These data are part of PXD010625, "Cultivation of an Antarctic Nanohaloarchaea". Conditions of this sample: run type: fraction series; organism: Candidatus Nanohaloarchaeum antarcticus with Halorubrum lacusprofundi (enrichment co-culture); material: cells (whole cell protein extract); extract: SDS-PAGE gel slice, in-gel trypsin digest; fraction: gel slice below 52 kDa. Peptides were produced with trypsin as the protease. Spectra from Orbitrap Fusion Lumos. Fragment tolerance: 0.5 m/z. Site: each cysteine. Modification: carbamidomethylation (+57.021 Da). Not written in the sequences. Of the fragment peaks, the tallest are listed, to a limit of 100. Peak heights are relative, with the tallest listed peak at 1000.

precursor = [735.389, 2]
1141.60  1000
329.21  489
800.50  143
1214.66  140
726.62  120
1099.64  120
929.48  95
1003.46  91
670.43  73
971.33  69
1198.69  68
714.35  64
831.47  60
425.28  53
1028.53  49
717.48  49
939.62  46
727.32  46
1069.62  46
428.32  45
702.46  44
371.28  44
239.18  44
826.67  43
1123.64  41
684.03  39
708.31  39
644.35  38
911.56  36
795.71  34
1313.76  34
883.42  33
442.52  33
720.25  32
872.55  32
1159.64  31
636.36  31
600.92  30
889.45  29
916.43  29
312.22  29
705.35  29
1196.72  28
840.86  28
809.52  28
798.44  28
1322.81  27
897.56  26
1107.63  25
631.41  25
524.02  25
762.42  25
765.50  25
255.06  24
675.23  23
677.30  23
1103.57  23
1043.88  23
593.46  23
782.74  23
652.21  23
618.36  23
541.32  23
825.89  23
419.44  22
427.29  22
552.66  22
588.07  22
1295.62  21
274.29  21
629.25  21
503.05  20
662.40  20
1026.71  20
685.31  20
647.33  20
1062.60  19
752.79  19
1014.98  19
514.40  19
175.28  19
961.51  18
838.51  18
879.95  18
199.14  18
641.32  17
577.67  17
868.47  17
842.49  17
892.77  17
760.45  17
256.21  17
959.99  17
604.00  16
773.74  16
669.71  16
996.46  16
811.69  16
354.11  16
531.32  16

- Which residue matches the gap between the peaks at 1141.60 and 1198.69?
  The interval measures 57.09 and matches glycine (G), residue mass 57.02.

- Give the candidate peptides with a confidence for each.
  VRDAVEGVLSDGPR
Chance of being right: 0.99

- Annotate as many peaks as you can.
  239.18: b2-NH3; 312.22: y3-NH3; 329.21: y3; 371.28: b3; 425.28: b4-NH3; 427.29: y4-NH3; 531.32: y5; 644.35: y6; 670.43: b6; 726.62: p-H2O^2; 800.50: y8; 809.52: b8-NH3; 929.48: y9; 939.62: b9; 1028.53: y10; 1099.64: y11; 1123.64: b11-H2O; 1141.60: b11; 1196.72: y12-H2O; 1198.69: b12; 1214.66: y12

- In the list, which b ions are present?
  b3, b6, b9, b11 and b12.

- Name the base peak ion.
  The m/z 1141.60 peak is b11, meaning the first 11 residues (VRDAVEGVLSD), charge 1+.

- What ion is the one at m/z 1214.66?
  You are looking at y12 at m/z 1214.66, which corresponds to the last 12 residues (DAVEGVLSDGPR), charge 1+.